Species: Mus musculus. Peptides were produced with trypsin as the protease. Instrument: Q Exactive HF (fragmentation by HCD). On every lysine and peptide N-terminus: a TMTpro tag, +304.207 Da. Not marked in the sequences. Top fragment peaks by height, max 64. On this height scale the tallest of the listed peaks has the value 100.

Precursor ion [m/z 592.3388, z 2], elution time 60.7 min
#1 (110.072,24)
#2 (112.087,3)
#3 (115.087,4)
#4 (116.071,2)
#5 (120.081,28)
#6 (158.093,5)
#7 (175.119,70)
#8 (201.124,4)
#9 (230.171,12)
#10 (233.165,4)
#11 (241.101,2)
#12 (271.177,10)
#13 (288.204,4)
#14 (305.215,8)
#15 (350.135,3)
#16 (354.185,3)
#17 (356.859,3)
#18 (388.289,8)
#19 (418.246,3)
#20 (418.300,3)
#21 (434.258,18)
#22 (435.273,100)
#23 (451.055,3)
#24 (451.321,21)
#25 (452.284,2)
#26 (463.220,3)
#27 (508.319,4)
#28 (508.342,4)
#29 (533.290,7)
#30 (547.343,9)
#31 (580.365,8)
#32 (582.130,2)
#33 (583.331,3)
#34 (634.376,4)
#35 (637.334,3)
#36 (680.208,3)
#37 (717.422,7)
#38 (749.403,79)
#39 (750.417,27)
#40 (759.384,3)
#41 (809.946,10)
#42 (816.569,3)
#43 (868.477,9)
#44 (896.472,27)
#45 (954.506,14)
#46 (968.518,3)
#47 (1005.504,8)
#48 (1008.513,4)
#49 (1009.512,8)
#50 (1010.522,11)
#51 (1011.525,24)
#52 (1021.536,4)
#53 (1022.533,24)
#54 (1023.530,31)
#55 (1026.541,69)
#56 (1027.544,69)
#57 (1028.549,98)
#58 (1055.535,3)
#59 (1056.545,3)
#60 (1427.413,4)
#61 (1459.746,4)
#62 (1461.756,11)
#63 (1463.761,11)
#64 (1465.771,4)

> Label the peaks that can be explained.
y1	175.119
y2	288.204
y3	435.273
y5	637.334
y6	750.417
b1	434.258
b2	547.343
b3	634.376
b4	749.403
b5	896.472
y1-NH3	158.093
y2-NH3	271.177
y3-NH3	418.246
a5	868.477
precursor-H2O(2+)	583.331
int LS	201.124
int SDF	350.135
int LSDF	463.220
Imm-R-NH3	112.087
Imm-F	120.081
cleaved tag	305.215

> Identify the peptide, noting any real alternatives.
{"ELSDFLR": 0.85, "EISDFLR": 0.10}
I/L variants: identical fragment masses.

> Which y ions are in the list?
y1, y2, y3, y5 and y6.

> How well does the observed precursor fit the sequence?
Calculation gives m/z 592.3357, hence an error of +5.2 ppm.